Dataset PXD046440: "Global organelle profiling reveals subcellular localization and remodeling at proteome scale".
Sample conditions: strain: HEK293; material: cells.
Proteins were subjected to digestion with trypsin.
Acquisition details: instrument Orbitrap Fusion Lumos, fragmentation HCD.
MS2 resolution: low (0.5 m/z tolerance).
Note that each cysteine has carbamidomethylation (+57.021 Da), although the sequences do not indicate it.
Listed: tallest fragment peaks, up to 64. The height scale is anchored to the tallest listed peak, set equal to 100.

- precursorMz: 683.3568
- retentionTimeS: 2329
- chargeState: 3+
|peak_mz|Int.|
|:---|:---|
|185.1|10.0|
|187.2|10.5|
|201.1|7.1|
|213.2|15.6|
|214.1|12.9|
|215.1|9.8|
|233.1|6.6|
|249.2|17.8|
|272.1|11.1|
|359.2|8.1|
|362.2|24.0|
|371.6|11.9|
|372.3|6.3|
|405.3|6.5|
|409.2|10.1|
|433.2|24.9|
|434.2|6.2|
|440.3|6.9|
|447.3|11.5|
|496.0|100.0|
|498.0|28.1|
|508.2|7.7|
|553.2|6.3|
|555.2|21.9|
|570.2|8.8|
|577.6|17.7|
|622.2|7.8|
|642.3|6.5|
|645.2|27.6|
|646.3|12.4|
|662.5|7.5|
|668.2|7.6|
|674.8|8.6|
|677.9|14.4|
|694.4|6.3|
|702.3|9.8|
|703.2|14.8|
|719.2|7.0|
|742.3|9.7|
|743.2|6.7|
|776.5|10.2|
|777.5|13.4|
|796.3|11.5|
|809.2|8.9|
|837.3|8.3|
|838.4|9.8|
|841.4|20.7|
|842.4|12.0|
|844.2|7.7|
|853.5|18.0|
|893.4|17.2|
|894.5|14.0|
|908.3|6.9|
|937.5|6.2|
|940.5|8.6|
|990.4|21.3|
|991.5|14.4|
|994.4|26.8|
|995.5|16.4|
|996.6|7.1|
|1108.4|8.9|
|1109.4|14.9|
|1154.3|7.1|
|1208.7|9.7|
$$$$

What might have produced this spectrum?
* [-17.0265]-QHLAPDPVVNPTQDLHGVK	0.99

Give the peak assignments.
249.2: b2, 362.2: b3, 371.6: b7++, 405.3: a4, 433.2: b4, 434.2: b4 isotope, 440.3: y4, 498.0: y9++, 553.2: y5, 555.2: y10++, 645.2: b6, 646.3: b6 isotope, 668.2: y6, 702.3: y13++, 742.3: b7, 796.3: y7, 841.4: b8, 842.4: b8 isotope, 844.2: y16++, 940.5: b9, 994.4: y9, 995.5: y9 isotope, 1108.4: y10

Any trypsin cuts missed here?
None were missed.

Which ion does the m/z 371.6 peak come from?
That's b7++ at m/z 371.6, in other words the first 7 residues (QHLAPDP), charge 2+.

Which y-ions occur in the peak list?
y4, y5, y6, y7, y9, y10, y13 and y16.